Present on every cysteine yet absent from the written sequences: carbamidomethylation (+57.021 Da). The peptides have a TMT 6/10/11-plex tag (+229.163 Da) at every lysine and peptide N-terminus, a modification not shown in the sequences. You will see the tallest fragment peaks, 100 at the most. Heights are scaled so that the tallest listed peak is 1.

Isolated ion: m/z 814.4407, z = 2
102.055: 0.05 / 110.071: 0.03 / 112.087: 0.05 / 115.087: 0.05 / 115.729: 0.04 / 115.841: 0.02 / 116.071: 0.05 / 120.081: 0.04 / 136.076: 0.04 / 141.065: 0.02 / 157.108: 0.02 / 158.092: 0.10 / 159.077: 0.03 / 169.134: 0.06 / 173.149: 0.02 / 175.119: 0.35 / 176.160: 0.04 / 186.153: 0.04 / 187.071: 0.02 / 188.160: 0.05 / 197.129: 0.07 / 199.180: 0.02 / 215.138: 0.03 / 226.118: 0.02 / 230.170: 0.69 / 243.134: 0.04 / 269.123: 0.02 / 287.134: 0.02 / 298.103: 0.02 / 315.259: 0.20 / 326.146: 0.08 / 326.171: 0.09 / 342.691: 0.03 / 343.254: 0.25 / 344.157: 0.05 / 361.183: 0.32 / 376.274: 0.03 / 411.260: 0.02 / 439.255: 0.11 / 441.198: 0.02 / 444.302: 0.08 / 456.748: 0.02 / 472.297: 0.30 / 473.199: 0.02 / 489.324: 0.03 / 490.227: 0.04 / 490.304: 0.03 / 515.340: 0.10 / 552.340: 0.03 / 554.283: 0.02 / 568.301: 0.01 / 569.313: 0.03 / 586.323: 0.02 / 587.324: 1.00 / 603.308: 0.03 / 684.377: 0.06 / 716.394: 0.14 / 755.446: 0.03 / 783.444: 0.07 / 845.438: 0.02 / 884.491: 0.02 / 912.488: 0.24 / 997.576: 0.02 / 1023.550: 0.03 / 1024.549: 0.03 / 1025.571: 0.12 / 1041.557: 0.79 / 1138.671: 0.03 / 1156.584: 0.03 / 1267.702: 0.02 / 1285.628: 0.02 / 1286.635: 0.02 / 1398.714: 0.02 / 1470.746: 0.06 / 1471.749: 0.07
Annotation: 587.324: b3 | 1041.557: y9 | 230.170: whole tag | 175.119: y1 | 361.183: y3 | 472.297: b2 | 343.254: b1 | 912.488: b6 | 315.259: a1 | 716.394: y6 | 1025.571: b7 | 439.255: internal PVEL | 158.092: y1-NH3 | 326.171: internal PVE | 444.302: a2 | 197.129: internal PV | 783.444: b5 | 169.134: internal PV-CO | 684.377: b4 | 102.055: imm E | 112.087: imm R-NH3 | 344.157: y3-NH3 | 490.227: y4 | 243.134: internal EL | 1156.584: y10 | 603.308: y5 | 1024.549: y9-H2O isotope | 755.446: a5 | 552.340: internal PVELI | 159.077: internal EG-CO | 1023.550: y9-H2O | 215.138: internal EL-CO | 569.313: b3-H2O | 187.071: internal EG | 473.199: y4-NH3 | 884.491: a6 | 845.438: y7 | 1286.635: y11 isotope | 157.108: y1-H2O | 441.198: internal EDPV | 1285.628: y11 | 1267.702: b9 | 997.576: a7 | 287.134: y2-NH3
Sequence: LEDPVELIEGER
Assignment confidence: 99%
Modified residues: only the fixed ones
Elemental formula: C68[13C]4H119N16[15N]O25
Calculated monoisotopic mass: 1626.8668 Da
Error: +0.1 ppm
Bonds covered: 10 of 11
Protein match: Calsequestrin-1 (Casq1, O09165)
Protein positions: 157-168
Protein's organism: Mus musculus
Neutral mass: 1626.867 Da
Order taken from the database: G10-E11

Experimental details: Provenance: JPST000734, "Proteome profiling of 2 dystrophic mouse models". Material from Mus musculus was analysed. Cleaved with trypsin. For these measurements the instrument was Q Exactive and fragmentation was done by HCD.